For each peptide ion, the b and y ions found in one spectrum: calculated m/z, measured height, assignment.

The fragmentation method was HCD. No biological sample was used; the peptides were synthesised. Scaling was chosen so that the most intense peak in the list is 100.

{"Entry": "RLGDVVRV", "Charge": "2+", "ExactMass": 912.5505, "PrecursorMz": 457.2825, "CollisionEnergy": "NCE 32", "productMz": [118.086, 270.192, 274.187, 320.692, 327.214, 373.256, 398.743, 442.241, 472.324, 541.309, 640.378, 644.373, 757.457], "relInt": [11, 3, 5, 2, 3, 33, 30, 100, 65, 53, 45, 27, 31], "ion": ["y1", "b2", "y2", "b6^2+", "b3", "y3", "b7^2+", "b4", "y4", "b5", "b6", "y6", "y7"]}

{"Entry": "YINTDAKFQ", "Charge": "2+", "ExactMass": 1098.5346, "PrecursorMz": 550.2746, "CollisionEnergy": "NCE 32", "productMz": [147.076, 247.142, 277.155, 294.145, 355.179, 391.198, 422.240, 492.245, 493.277, 607.272, 608.304, 678.309, 709.352, 806.404, 823.394, 936.479, 953.473], "relInt": [79, 18, 48, 27, 14, 12, 36, 2, 36, 8, 32, 17, 35, 14, 100, 11, 2], "ion": ["y1", "y4^2+", "b2", "y2", "y6^2+", "b3", "y3", "b4", "y4", "b5", "y5", "b6", "y6", "b7", "y7", "y8", "b8"]}

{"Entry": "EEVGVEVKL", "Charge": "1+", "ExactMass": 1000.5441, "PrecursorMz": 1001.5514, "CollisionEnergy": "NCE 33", "productMz": [259.092, 260.197, 358.161, 359.265, 415.182, 488.308, 514.251, 587.376, 643.293, 644.398, 742.362, 743.466], "relInt": [82, 100, 45, 43, 95, 47, 61, 13, 87, 23, 12, 20], "ion": ["b2", "y2", "b3", "y3", "b4", "y4", "b5", "y5", "b6", "y6", "b7", "y7"]}

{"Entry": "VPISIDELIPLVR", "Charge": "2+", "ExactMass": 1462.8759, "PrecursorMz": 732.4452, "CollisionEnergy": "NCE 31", "productMz": [175.119, 197.128, 274.187, 310.213, 387.271, 397.245, 484.324, 510.329, 597.408, 625.356, 634.385, 682.911, 710.492, 754.398, 839.535, 867.482, 954.562, 980.566, 1067.646, 1154.678, 1267.762, 1364.815], "relInt": [16, 78, 3, 23, 3, 26, 92, 6, 30, 8, 2, 80, 24, 6, 30, 6, 75, 5, 28, 100, 36, 5], "ion": ["y1", "b2", "y2", "b3", "y3", "b4", "y4", "b5", "y5", "b6", "y11^2+", "y12^2+", "y6", "b7", "y7", "b8", "y8", "b9", "y9", "y10", "y11", "y12"]}

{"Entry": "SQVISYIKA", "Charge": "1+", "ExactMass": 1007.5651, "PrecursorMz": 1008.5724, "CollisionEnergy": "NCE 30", "productMz": [216.098, 218.150, 315.166, 331.234, 428.250, 494.297, 515.282, 581.329, 678.346, 694.413, 791.430, 793.482], "relInt": [66, 27, 100, 10, 33, 12, 23, 29, 27, 12, 11, 4], "ion": ["b2", "y2", "b3", "y3", "b4", "y4", "b5", "y5", "b6", "y6", "b7", "y7"]}

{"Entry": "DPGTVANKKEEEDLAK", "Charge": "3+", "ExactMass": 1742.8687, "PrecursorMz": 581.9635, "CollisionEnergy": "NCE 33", "productMz": [147.113, 213.087, 218.150, 270.108, 331.234, 371.156, 446.261, 470.225, 481.245, 541.262, 545.293, 575.304, 602.314, 637.833, 649.815, 687.367, 704.346, 707.328, 737.891, 766.402, 799.389, 814.928, 833.389, 961.484, 1089.579, 1203.622, 1274.659], "relInt": [16, 18, 12, 10, 13, 10, 5, 3, 6, 3, 5, 5, 9, 40, 8, 44, 8, 4, 31, 100, 3, 4, 17, 13, 3, 3, 1], "ion": ["y1", "b2", "y2", "b3", "y3", "b4", "y4", "b5", "y8^2+", "b6", "y9^2+", "y5", "y10^2+", "y11^2+", "b12^2+", "y12^2+", "y6", "b13^2+", "y13^2+", "y14^2+", "b15^2+", "y15^2+", "y7", "y8", "y9", "y10", "y11"]}

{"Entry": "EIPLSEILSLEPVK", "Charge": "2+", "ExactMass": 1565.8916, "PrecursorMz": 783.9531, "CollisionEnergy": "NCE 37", "productMz": [147.113, 243.134, 246.181, 340.187, 343.234, 393.242, 472.277, 540.303, 585.361, 662.890, 669.345, 672.393, 782.429, 785.477, 898.561, 982.546, 1027.603, 1114.635, 1227.719, 1324.772], "relInt": [21, 17, 6, 6, 100, 2, 16, 21, 11, 4, 3, 36, 2, 35, 19, 5, 15, 59, 17, 13], "ion": ["y1", "b2", "y2", "b3", "y3", "y7^2+", "y4", "b5", "y5", "y12^2+", "b6", "y6", "b7", "y7", "y8", "b9", "y9", "y10", "y11", "y12"]}

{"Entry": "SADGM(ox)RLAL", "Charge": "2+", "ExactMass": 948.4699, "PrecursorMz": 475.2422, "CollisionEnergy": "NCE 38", "productMz": [132.102, 159.076, 203.139, 274.103, 317.634, 472.324, 619.360, 634.261, 676.381, 747.345, 791.408, 818.383, 862.445], "relInt": [44, 100, 16, 11, 4, 18, 5, 12, 39, 5, 40, 4, 2], "ion": ["y1", "b2", "y2", "b3", "b6^2+", "y4", "y5", "b6", "y6", "b7", "y7", "b8", "y8"]}

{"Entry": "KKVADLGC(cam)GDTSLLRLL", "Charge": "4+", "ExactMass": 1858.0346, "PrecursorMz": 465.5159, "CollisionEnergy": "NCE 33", "productMz": [129.102, 132.102, 245.186, 257.197, 257.689, 271.668, 328.211, 356.266, 356.721, 401.287, 427.303, 436.737, 465.247, 514.371, 522.761, 542.330, 573.285, 616.801, 627.455, 655.414, 714.487, 815.535, 872.466, 1044.514], "relInt": [15, 16, 5, 3, 3, 2, 2, 3, 3, 29, 4, 7, 6, 100, 22, 9, 4, 4, 40, 4, 21, 3, 2, 1], "ion": ["b2^2+", "y1", "y2", "b2", "y4^2+", "b5^2+", "b6^2+", "b3", "b7^2+", "y3", "b4", "b8^2+", "b9^2+", "y4", "b10^2+", "b5", "b11^2+", "b12^2+", "y5", "b6", "y6", "y7", "b8", "b10"]}

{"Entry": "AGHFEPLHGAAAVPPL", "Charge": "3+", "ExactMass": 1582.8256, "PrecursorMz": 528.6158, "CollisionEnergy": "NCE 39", "productMz": [129.066, 132.102, 229.155, 266.125, 326.207, 413.193, 445.219, 473.730, 509.249, 542.236, 544.767, 580.286, 629.820, 639.289, 752.373, 889.432, 1017.490, 1088.527, 1159.564], "relInt": [1, 2, 100, 30, 68, 8, 43, 76, 87, 15, 92, 28, 1, 3, 19, 3, 2, 2, 4], "ion": ["b2", "y1", "y2", "b3", "y3", "b4", "b8^2+", "b9^2+", "b10^2+", "b5", "b11^2+", "b12^2+", "b13^2+", "b6", "b7", "b8", "b10", "b11", "b12"]}

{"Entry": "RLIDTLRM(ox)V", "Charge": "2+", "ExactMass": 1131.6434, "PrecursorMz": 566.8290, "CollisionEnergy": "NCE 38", "productMz": [118.086, 265.122, 270.192, 383.277, 434.772, 498.303, 508.289, 599.351, 635.354, 712.435, 750.381, 863.466, 976.550], "relInt": [5, 5, 7, 9, 40, 100, 9, 37, 12, 26, 4, 2, 2], "ion": ["y1", "y2", "b2", "b3", "b7^2+", "b4", "b8^2+", "b5", "y5", "b6", "y6", "y7", "y8"]}

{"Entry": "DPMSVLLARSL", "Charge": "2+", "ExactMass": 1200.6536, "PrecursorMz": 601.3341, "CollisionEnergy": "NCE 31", "productMz": [132.102, 213.087, 219.134, 344.127, 375.235, 431.159, 446.272, 492.271, 530.228, 543.821, 559.356, 643.312, 672.440, 756.396, 771.509, 858.541, 983.534, 989.581], "relInt": [2, 45, 3, 23, 6, 28, 40, 3, 9, 11, 55, 12, 100, 4, 44, 88, 4, 24], "ion": ["y1", "b2", "y2", "b3", "y3", "b4", "y4", "b9^2+", "b5", "y10^2+", "y5", "b6", "y6", "b7", "y7", "y8", "b9", "y9"]}

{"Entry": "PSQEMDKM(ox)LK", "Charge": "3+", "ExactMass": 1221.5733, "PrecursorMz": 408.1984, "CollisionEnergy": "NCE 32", "productMz": [147.113, 185.092, 260.197, 268.167, 313.151, 325.681, 391.201, 407.232, 442.193, 455.722, 535.327, 563.268, 650.354, 688.261, 781.395, 816.356, 910.437], "relInt": [100, 32, 38, 5, 34, 7, 7, 61, 91, 5, 51, 74, 63, 14, 46, 8, 63], "ion": ["y1", "b2", "y2", "y4^2+", "b3", "y5^2+", "y6^2+", "y3", "b4", "y7^2+", "y4", "y9^2+", "y5", "b6", "y6", "b7", "y7"]}

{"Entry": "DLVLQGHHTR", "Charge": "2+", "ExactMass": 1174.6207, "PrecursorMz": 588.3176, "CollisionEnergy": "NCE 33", "productMz": [175.119, 229.118, 276.167, 304.157, 328.187, 368.186, 413.226, 424.728, 441.271, 474.262, 530.804, 550.284, 569.329, 607.306, 626.351, 735.365, 763.410, 848.449, 900.469, 947.517, 1001.516], "relInt": [11, 100, 16, 2, 66, 8, 20, 42, 9, 37, 8, 17, 1, 76, 2, 71, 4, 81, 4, 21, 2], "ion": ["y1", "b2", "y2", "y5^2+", "b3", "y6^2+", "y3", "y7^2+", "b4", "y8^2+", "y9^2+", "y4", "b5", "y5", "b6", "y6", "b7", "y7", "b8", "y8", "b9"]}